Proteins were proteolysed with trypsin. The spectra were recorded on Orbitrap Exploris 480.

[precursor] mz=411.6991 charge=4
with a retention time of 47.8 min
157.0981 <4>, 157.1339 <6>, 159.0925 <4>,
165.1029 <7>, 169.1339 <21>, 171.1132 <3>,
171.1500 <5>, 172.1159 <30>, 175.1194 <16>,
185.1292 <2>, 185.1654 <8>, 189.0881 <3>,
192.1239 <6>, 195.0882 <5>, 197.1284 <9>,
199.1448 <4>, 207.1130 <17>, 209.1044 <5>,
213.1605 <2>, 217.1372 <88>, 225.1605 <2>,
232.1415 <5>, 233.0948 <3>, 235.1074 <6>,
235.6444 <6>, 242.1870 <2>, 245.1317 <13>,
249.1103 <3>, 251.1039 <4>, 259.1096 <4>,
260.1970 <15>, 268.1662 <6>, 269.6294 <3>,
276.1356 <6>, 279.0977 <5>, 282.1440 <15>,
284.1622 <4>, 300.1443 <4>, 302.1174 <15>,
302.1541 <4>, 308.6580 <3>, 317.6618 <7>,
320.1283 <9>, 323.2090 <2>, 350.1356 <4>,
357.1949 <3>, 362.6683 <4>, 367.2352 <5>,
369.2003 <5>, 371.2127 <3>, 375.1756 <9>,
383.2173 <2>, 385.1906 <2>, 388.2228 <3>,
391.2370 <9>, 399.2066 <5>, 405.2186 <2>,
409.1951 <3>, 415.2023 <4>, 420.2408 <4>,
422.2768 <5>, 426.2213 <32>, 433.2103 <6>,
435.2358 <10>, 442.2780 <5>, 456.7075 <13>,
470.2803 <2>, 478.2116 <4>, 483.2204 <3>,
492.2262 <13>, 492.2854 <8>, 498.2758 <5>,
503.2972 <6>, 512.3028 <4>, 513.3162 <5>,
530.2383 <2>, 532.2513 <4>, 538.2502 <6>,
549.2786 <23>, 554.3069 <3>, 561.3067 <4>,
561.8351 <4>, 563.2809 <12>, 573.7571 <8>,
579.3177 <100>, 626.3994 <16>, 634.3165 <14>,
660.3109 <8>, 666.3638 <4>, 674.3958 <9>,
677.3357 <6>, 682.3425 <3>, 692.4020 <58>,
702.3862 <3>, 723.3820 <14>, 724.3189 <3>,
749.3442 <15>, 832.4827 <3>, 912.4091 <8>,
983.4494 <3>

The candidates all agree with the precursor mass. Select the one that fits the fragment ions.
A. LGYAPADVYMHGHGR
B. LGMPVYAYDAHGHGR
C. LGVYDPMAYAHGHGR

LGMPVYAYDAHGHGR (B).

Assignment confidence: near certain, 99%
Identified fragments: y1 at 175.1194 | y2 at 232.1415 | y3 at 369.2003 | y4 at 426.2213 | y5 at 563.2809 | y5++ at 282.1440 | y6 at 634.3165 | y6++ at 317.6618 | y7 at 749.3442 | y7++ at 375.1756 | y8 at 912.4091 | y8++ at 456.7075 | y9 at 983.4494 | y9++ at 492.2262 | y10++ at 573.7571 | b2 at 171.1132 | b3 at 302.1541 | b4 at 399.2066 | b5 at 498.2758 | y4-NH3 at 409.1951 | y9-H2O++ at 483.2204 | a4 at 371.2127 | a5 at 470.2803 | internal AYD at 350.1356 | internal GMPV at 385.1906
Likely also present: MLSTMLK (2+), giving b2 at 245.1317 | y2 at 260.1970 | y3 at 391.2370 | b4 at 433.2103 | y4 at 492.2854 | y5 at 579.3177 | b6 at 677.3357 | y6 at 692.4020